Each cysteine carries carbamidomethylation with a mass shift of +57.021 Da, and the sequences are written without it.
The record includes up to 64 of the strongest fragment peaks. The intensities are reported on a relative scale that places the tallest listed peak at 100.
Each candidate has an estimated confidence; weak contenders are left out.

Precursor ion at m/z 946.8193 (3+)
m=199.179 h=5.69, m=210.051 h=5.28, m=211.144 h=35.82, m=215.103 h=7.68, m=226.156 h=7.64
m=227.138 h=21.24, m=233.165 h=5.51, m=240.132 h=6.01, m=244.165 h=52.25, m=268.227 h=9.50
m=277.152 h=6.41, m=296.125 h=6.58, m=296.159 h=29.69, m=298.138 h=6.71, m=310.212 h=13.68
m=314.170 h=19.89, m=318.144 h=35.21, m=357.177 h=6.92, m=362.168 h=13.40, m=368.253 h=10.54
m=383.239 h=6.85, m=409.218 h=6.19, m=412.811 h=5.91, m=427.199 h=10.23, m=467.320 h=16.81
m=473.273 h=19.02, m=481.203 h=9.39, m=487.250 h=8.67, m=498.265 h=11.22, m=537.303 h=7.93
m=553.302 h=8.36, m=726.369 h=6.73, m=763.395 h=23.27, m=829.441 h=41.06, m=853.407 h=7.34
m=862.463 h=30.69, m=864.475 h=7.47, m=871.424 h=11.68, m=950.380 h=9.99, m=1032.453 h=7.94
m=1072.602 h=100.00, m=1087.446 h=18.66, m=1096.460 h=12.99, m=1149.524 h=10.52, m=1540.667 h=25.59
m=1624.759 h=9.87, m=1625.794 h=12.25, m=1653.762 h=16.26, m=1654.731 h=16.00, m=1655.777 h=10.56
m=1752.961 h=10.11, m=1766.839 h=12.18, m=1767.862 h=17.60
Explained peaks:
- 1072.60: y9
- 244.17: y2
- 211.14: int PL
- 862.46: y7
- 296.16: b3-18
- 1540.67: b13
- 763.40: y6
- 227.14: b2
- 314.17: b3
- 473.27: int PLVY
- 1087.45: b9
- 1653.76: b14
- 310.21: int PLV
- 1766.84: b15
- 427.20: b4-18
- 950.38: b8
- 487.25: y4
- 226.16: y2-18
- 357.18: int LNE
- 277.15: int YI
Suggested sequence: (fo)-VVSMDENFHPLNELIPLVYIQDPK - low, 40%
Observed mass: 2837.436 Da

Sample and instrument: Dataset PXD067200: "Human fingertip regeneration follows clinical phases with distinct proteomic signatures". Derived from Homo sapiens. Human fingertip amputations were treated with a silicone finger cap with a reservoir from which wound fluid was collected at regular intervals during regeneration. Wound fluid proteomes were profiled by gel-based LC-MS/MS to characterize four clinically defined regeneration phases (coagulation, hypergranulation, proliferation, epithelialization). Each wound fluid sample was separated on a gel and cut into several regions that were measured separately. Experimental condition: material: wound fluid; clinical group: fingertip amputation wound; treatment: silicone finger cap. Cleaved with trypsin. For these measurements the instrument was Q Exactive HF.